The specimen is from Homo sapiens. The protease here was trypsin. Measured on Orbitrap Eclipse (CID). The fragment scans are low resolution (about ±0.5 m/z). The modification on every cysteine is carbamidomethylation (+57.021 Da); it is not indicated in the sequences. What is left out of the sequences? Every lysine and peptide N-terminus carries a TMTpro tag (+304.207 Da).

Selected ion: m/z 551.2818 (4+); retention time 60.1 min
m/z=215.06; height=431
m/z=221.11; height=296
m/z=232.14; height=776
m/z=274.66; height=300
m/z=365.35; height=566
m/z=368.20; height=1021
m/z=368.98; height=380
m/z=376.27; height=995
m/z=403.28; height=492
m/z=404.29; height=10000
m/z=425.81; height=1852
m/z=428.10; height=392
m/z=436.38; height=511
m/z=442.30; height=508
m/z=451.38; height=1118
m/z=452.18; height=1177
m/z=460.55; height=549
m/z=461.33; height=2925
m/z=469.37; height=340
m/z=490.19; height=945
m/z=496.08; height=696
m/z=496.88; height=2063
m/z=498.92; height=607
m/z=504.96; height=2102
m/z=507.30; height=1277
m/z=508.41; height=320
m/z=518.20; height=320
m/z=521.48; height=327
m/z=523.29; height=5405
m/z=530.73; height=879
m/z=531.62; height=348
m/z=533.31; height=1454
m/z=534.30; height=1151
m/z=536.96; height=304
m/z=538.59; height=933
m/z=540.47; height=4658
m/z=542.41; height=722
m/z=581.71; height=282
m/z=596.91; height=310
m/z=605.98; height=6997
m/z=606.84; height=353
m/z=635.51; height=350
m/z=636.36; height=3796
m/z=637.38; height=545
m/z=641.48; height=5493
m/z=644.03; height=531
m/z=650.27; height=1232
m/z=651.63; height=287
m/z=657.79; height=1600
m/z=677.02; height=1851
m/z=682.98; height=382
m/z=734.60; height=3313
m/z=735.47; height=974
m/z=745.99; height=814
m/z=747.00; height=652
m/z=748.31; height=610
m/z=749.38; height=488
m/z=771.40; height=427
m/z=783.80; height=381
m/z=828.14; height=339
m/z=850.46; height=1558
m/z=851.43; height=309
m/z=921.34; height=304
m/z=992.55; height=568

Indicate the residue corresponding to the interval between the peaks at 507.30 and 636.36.
The gap comes to 129.06. The residue that fits is glutamate (E), residue mass 129.04.

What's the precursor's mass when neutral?
2201.098 Da, from (m/z − 1.00728) × 4.

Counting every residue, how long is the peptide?
Length: 18 residues.

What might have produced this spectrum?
{"MAEVDAAMAARPHSIDGR": "confident, 99%"}

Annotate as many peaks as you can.
mz,ion
232.14,y2
368.20,b4²⁺
404.29,y11³⁺
425.81,b5²⁺
436.38,b1
442.30,y4-H2O
461.33,b6²⁺
504.96,y9²⁺
507.30,b2
508.41,b2 M+1
523.29,y15³⁺
540.47,y10²⁺
605.98,y11²⁺
636.36,b3
637.38,b3 M+1
641.48,y12²⁺
657.79,b16³⁺
677.02,y13²⁺ or b17³⁺
734.60,y14²⁺
850.46,b5
851.43,b5 M+1
921.34,b6
992.55,b7

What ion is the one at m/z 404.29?
m/z 404.29 is identified as y11³⁺, representing the last 11 residues (MAARPHSIDGR), charge 3+.

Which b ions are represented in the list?
b1, b2, b3, b4, b5, b6, b7 and b16.

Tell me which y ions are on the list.
y2, y9, y10, y11, y12, y14 and y15.

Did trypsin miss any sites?
There are none.